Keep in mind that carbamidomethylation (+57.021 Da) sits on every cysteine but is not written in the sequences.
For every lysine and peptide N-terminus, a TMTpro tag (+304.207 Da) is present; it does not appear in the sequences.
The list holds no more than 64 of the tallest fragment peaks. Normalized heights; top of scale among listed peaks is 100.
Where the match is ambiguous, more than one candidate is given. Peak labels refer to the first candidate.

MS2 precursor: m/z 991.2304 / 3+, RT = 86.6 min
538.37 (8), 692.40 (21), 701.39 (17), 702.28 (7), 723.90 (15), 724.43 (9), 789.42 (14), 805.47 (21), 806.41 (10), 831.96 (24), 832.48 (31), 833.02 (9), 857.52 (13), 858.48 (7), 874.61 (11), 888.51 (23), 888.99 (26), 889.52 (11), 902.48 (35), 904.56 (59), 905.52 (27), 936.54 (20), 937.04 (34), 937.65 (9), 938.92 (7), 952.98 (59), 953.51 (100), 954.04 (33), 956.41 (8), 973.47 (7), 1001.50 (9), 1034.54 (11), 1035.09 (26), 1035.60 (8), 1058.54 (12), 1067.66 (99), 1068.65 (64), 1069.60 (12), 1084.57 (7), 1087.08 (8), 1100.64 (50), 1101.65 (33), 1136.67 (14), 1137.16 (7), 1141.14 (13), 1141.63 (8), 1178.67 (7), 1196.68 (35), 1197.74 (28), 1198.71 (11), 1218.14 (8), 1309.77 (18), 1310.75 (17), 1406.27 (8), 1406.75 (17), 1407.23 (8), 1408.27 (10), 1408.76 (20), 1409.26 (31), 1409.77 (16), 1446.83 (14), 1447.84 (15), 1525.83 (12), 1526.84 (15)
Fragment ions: y2 538.37, y3 701.39, y5 857.52, y7 1067.66, y8 1196.68, y9 1309.77, y10 1446.83, y10++ 723.90, y15++ 936.54, y17++ 1034.54, y18++ 1084.57, y19++ 1141.14, b4 692.40, b5 805.47, b6 904.56, b8 1100.64, b13 1525.83, b14++ 831.96, b15++ 888.99, b16++ 953.51, b18++ 1058.54, b19++ 1087.08, b21++ 1218.14, y8-H2O 1178.67, b12-H2O 1408.76, b7 or b17++ 1001.50, y3 isotope 702.28, b5 isotope 806.41, y5 isotope 858.48, b6 isotope 905.52, y7 isotope 1068.65, b8 isotope 1101.65, y9 isotope 1310.75, y10 isotope 1447.84
Candidate peptides:
- NGTDIVPVPGATVHLEPLGVYSK (prob. 99%)
Mods: only the fixed ones
Calculated monoisotopic mass: 2970.6676 Da
Protein: Lipoprotein (KY5_1344c, A0A291Q426)
Protein's organism: Streptomyces formicae
Neutral mass: 2970.669 Da
Residues the ladder does not order: N1-D4, P7-V8, P9-V13, P17-L18, S22-K23

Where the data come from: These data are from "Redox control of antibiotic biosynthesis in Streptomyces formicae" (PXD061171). Source species: Streptomyces formicae. Recorded for this sample: material: whole-cell biomass; medium: SFM agar; time: 5 days growth. The protease used was trypsin. Run on Orbitrap Eclipse, fragmented with CID. Fragment tolerance: 0.5 m/z.